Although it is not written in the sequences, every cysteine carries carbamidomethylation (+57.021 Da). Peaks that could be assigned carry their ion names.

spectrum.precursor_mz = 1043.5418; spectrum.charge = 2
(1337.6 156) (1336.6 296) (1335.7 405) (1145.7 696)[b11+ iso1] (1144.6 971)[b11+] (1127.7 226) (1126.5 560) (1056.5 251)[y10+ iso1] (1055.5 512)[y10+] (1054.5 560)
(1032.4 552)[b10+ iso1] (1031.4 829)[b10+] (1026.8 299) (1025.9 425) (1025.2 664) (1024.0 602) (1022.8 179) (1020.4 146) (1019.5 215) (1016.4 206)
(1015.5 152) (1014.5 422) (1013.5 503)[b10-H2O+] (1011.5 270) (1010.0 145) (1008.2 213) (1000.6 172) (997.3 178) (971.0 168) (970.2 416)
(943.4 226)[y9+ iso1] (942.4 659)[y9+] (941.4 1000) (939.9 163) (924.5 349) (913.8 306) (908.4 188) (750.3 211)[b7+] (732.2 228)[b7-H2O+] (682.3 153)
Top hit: VYTISGEPALLPSPEAEAIE
Assignment confidence: tentative, 60%
Other candidates: -

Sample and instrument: Biological source: Homo sapiens. Recorded for this sample: strain: HEK293T; material: cell lysate; extract: FLAG-M2 immunoprecipitation, in-gel digest. The protease here was trypsin. Run on Orbitrap Fusion Lumos, fragmented with CID. Fragment m/z values are accurate only to about 0.5.